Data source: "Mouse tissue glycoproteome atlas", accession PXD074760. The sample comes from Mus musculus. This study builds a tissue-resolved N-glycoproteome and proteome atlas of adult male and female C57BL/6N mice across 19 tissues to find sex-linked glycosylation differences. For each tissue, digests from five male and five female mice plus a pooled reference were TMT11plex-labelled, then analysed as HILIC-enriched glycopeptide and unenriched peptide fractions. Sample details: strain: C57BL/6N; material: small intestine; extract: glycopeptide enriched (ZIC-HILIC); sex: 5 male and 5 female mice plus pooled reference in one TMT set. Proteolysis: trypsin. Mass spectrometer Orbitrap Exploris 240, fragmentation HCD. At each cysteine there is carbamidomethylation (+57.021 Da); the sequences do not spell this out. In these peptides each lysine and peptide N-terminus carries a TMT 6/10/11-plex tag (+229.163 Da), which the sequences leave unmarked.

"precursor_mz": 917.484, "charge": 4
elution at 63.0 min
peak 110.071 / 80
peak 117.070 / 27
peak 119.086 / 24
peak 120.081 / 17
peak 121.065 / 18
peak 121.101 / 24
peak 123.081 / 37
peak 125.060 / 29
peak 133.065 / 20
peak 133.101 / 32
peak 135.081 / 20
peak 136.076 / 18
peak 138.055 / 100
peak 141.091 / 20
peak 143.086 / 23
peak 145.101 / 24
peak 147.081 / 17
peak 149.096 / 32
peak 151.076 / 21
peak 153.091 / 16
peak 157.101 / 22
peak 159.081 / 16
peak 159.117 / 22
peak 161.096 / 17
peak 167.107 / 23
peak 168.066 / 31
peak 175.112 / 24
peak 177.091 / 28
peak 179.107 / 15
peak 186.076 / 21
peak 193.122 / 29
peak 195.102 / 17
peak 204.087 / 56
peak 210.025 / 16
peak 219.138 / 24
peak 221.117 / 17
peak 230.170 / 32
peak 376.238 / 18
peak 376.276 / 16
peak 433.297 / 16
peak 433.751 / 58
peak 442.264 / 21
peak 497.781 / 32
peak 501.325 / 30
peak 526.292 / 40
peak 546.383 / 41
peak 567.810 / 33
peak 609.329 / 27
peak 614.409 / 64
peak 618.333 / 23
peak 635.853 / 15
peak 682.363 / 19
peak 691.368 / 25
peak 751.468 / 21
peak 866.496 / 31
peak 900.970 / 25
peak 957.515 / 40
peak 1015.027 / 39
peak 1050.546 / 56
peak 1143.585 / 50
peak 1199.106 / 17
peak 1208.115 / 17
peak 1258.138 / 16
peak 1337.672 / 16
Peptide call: AVTLHDQGTTQWADLSSQFYLREEDIGK
ID confidence: near certain
PTMs: only the fixed ones | Elemental formula: C157[13C]8H254N40[15N]2O52 | Calculated mass: 3665.8731 Da | Matched intensity: 47% | Protein match: Ubiquitin-like modifier-activating enzyme 1 (Uba1, Q02053) | Protein positions: 98-125 | Protein's organism: Mus musculus | Observed mass: 3665.907 Da | Order taken from the database: A1-T3, T10-Q11, S16-D25
Peak annotations: 110.071 (immonium H) | 120.081 (immonium F) | 136.076 (immonium Y) | 230.170 (whole tag) | 376.238 (b5++) | 376.276 (y1) | 433.297 (y2) | 433.751 (b6++) | 497.781 (b7++) | 501.325 (b3) | 526.292 (b8++) | 546.383 (y3) | 567.810 (b9-H2O++) | 614.409 (b4) | 618.333 (b10-H2O++) | 682.363 (b11-H2O++) | 691.368 (b11++) | 751.468 (b5) | 866.496 (b6) | 900.970 (y13++) | 957.515 (y14++) | 1015.027 (y15++) | 1050.546 (y16++) | 1143.585 (y17++) | 1199.106 (y18-NH3++) | 1258.138 (y19++)